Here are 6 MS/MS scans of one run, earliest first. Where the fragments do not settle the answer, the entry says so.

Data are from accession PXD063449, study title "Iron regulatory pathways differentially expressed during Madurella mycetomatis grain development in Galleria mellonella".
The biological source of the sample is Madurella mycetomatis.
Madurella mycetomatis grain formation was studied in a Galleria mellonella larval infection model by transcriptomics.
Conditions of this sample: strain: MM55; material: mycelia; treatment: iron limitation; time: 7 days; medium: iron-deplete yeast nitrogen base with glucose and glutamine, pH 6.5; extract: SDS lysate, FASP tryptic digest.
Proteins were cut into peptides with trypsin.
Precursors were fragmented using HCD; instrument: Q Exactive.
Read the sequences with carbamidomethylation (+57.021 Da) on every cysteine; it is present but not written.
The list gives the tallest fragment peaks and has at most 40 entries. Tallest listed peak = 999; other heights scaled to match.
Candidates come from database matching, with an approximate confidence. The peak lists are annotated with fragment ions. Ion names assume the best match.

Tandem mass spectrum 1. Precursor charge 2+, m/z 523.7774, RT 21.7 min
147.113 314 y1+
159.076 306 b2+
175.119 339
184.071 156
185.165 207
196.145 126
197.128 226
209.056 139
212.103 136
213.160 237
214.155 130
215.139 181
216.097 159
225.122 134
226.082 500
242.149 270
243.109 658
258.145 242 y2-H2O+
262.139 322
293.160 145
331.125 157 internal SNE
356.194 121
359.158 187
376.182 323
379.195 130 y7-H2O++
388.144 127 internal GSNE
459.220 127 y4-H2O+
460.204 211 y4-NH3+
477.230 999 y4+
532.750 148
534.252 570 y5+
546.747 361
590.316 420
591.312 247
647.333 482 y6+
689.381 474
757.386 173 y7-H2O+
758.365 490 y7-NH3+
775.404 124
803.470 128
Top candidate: SAIQLGSNEK (prob. 0.99)

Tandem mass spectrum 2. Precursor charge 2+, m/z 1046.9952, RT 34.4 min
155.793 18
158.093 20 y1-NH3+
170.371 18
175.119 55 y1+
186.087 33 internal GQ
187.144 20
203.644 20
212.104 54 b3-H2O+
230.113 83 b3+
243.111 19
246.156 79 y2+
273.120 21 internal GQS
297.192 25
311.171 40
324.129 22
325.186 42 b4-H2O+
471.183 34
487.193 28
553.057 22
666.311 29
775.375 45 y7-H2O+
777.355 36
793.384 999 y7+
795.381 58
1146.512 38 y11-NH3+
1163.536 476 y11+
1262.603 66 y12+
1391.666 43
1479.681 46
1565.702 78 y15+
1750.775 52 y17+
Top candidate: GATIGQSSEVPSADPYGTEAR (prob. 0.90)
Protein match: Ubiquitin homeostasis protein lub1 (MMYC01_204511, A0A175W6J4)

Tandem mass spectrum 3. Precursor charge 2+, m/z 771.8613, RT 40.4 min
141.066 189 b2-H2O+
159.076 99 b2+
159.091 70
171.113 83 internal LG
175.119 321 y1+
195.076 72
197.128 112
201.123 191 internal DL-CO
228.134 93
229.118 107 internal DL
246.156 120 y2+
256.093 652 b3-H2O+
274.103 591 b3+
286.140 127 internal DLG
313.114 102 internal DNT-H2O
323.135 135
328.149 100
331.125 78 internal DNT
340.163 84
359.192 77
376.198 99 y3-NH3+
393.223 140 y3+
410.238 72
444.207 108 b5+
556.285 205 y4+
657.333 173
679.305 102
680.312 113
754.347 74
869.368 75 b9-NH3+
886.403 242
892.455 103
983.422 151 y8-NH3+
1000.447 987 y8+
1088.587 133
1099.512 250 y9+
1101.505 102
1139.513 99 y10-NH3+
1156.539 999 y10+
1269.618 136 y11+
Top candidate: ASDLGVNDNTYFAR (prob. 0.99)
Protein match: 60S ribosomal export protein NMD3 (MMYC01_210278, A0A175VNL9)

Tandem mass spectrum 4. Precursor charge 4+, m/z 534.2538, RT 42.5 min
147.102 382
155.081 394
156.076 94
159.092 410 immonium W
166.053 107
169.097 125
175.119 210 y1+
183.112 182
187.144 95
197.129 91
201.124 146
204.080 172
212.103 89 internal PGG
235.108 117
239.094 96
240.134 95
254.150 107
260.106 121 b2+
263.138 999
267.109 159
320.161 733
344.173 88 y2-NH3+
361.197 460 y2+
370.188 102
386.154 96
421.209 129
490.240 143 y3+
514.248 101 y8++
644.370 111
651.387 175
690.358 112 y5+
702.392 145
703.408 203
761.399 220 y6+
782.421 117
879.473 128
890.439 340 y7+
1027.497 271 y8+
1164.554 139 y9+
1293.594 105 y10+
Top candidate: VCAPGGWLEHHEATVEWR (prob. 0.99)
Protein match: Demethylmenaquinone methyltransferase (MMYC01_203057, A0A175W683)

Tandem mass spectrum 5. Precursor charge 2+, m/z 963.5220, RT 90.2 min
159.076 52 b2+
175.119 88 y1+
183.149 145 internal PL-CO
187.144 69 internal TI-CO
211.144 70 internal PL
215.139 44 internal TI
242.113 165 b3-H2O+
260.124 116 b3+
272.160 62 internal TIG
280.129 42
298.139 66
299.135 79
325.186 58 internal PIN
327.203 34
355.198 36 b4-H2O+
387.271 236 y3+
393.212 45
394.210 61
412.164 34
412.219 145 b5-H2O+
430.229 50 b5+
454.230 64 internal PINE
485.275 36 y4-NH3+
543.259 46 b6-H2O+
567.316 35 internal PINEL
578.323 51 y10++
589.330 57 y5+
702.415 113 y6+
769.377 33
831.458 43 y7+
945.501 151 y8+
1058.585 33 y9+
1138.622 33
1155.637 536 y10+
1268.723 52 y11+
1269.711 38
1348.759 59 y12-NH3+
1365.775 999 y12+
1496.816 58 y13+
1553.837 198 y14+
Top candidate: SATIGMPLPINELSDLVR (prob. 0.99)
Protein match: phenylalanine--tRNA ligase (MMYC01_205597, A0A175VYR4)

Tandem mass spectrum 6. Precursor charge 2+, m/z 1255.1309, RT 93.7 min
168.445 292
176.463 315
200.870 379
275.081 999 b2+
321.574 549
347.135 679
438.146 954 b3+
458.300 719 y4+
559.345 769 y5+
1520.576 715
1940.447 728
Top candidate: NCYLDIEPFTIDNELLTPTLK (prob. 0.60) / other (prob. 0.40)